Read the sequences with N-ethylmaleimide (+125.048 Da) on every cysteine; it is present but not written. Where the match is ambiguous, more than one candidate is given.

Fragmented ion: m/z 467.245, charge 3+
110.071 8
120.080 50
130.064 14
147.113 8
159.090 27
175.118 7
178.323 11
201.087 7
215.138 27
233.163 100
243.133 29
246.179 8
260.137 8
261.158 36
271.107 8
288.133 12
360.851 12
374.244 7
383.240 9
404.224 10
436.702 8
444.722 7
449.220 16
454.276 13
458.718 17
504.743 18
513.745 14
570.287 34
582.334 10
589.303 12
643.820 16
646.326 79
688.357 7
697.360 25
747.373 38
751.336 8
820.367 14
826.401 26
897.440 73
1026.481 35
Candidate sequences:
1. LFLEAEDQAHVK | very strong, 99%
Mods: none
Theoretical neutral mass: 1398.7143 Da
Bond coverage: 11 of 11
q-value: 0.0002
Observed mass: 1398.713 Da
Explained peaks: 147.113 y1+, 246.179 y2+, 383.240 y3+, 454.276 y4+, 582.334 y5+, 697.360 y6+, 826.401 y7+, 897.440 y8+, 449.220 y8++, 1026.481 y9+, 513.745 y9++, 570.287 y10++, 643.820 y11++, 261.158 b2+, 374.244 b3+, 504.743 y9-H2O++, 233.163 a2+, 201.087 int. EA, 215.138 int. LE-CO, 243.133 int. LE, 110.071 Imm-H, 120.080 Imm-F

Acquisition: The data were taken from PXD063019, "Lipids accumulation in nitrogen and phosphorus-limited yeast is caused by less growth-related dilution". The study's record names Yarrowia lipolytica and Rhodotorula toruloides. Conditions of this sample: strain: IFO0880; material: cells; method: label-free data-dependent acquisition, Orbitrap Fusion Lumos. Digestion protease: trypsin. Tandem mass spectra were obtained by HCD.